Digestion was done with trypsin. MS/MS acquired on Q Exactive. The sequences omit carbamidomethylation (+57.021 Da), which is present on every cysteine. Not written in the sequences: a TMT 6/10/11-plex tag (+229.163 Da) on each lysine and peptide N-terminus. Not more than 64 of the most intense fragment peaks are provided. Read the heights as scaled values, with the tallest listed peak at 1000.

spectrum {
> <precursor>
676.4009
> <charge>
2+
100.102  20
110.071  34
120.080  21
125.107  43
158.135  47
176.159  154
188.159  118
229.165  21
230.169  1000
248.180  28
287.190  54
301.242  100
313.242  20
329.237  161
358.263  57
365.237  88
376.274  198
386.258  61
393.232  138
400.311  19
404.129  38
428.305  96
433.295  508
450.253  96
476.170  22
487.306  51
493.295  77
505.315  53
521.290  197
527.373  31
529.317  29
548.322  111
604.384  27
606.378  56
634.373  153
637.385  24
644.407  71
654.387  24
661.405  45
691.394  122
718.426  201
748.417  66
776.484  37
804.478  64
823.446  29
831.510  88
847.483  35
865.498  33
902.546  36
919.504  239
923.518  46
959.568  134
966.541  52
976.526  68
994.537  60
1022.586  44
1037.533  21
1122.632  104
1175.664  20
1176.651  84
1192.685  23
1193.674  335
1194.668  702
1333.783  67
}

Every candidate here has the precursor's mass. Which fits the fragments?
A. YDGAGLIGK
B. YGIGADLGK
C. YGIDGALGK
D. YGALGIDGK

The answer is D.

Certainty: 0.99
Peak labels:
376.274	y1 +K
433.295	y2 +G
548.322	y3 +D
661.405	y4 +I
718.426	y5 +G
831.510	y6 +L
902.546	y7 +A
959.568	y8 +G
393.232	b1 +Y
450.253	b2 +G
521.290	b3 +A
634.373	b4 +L
691.394	b5 +G
804.478	b6 +I
919.504	b7 +D
976.526	b8 +G
358.263	y1-H2O
365.237	a1
493.295	a3
606.378	a4
776.484	a6
230.169	tag ion